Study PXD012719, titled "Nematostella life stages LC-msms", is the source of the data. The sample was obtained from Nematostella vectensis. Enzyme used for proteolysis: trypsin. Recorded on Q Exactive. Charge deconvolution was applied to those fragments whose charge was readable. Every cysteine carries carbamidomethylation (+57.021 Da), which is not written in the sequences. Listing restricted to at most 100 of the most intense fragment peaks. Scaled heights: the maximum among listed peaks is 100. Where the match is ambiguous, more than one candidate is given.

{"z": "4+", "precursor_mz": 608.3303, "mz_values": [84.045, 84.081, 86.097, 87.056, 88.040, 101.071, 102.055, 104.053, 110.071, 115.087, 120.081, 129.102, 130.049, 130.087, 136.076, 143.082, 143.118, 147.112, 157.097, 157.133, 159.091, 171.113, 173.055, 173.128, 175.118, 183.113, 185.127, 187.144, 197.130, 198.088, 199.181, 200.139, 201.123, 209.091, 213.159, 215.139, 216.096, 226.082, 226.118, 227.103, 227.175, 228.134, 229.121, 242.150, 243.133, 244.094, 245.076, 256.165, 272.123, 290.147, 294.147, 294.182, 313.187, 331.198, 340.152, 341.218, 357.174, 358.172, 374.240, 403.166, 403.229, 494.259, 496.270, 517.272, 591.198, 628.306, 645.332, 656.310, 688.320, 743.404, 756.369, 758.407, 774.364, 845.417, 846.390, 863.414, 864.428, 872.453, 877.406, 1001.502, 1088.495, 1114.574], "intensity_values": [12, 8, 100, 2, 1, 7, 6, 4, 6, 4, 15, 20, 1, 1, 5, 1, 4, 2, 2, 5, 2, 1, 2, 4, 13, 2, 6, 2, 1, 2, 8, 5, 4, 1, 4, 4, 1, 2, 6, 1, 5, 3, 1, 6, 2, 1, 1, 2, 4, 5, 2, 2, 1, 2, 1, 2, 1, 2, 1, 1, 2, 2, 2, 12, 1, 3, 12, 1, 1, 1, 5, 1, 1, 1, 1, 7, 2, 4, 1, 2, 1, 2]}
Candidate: KFDVNTSAIQVLIENIQNLDR
Chance of being right: 0.99
Modified residues: none
Elemental formula: C106H176N30O35
Protein match: Clathrin heavy chain (NEMVEDRAFT_v1g163153, A7RVC0)
Location: 1075-1095
Species: Nematostella vectensis
Order not fixed by the main ion series: K1-A8, I9-L12
Ions assigned: Imm-E-H2O (84.05); Imm-K-NH3 (84.08); Imm-L/I (86.10); Imm-N (87.06); Imm-D (88.04); Imm-Q (101.07); Imm-E (102.06); Imm-F (120.08); AI-CO internal (157.13); y1+ (175.12); AI internal (185.13); NT-H2O internal (198.09); LI-CO internal (199.18); QV-CO internal (200.14); VL internal (213.16); IE-CO internal (215.14); NT internal (216.10); EN-H2O internal (226.08); LI internal (227.18); QV internal (228.13); IQ internal (242.15); IE internal (243.13); EN internal (244.09); y2+ (290.15); b5-NH3++ (294.15); AIQ internal (313.19); IQV internal (341.22); IEN internal (357.17); y3+ (403.23); y4+ (517.27); y5-NH3+ (628.31); y5+ (645.33); b6-NH3+ (688.32); y6+ (758.41); b7-H2O+ (774.36); b8-H2O+ (845.42); b8-NH3+ (846.39); b8+ (863.41); y7+ (872.45); y8+ (1001.50); y9+ (1114.57)